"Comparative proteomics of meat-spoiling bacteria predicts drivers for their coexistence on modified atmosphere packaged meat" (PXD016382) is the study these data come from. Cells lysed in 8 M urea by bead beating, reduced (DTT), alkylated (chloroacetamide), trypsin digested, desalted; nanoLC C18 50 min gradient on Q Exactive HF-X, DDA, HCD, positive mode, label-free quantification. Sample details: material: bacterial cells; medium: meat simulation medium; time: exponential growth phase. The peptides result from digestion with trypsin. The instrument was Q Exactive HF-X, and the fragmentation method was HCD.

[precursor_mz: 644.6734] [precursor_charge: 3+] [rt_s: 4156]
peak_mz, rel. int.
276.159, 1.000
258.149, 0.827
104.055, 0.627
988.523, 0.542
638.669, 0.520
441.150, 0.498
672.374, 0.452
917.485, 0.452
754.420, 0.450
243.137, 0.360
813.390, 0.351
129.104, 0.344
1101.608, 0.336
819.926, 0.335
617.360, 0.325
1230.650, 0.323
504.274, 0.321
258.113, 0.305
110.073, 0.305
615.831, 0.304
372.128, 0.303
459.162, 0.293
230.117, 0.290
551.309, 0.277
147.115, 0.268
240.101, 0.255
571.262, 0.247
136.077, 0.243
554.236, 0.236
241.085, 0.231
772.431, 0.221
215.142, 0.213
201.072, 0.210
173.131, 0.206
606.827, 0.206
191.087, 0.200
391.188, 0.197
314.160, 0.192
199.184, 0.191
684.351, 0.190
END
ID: QEMSLIELAYHILDEK
Assignment confidence: 99%
PTMs: none
Precursor error: +14.1 ppm
Matched intensity: 87%
Bond coverage: 13 of 15
Source protein: Probable DNA-directed RNA polymerase subunit delta (rpoE, A0A1D2LST6)
Residues: 12-27
Species: Brochothrix thermosphacta
Measured neutral mass: 1930.998 Da
Order not fixed by the main ion series: Q1-E2, S4-L5
Fragment matches: 276.16 (y2), 258.15 (y2-H2O), 104.06 (imm M), 988.52 (y8), 638.67 (prec-H2O(3+)), 672.37 (y11(2+)), 917.49 (y7), 754.42 (y6), 243.14 (int IE), 813.39 (b7-H2O), 129.10 (y1-H2O), 1101.61 (y9), 819.93 (b14-H2O(2+)), 617.36 (y5), 1230.65 (y10), 504.27 (y4), 258.11 (b2), 110.07 (imm H), 615.83 (y10(2+)), 372.13 (b3-NH3), 459.16 (b4-NH3), 230.12 (a2), 551.31 (y9(2+)), 147.12 (y1), 240.10 (b2-H2O), 571.26 (b5-H2O), 136.08 (imm Y), 241.09 (b2-NH3), 772.43 (y13(2+)), 215.14 (int IE-CO), 606.83 (y10-H2O(2+)), 391.19 (y3), 684.35 (b6-H2O)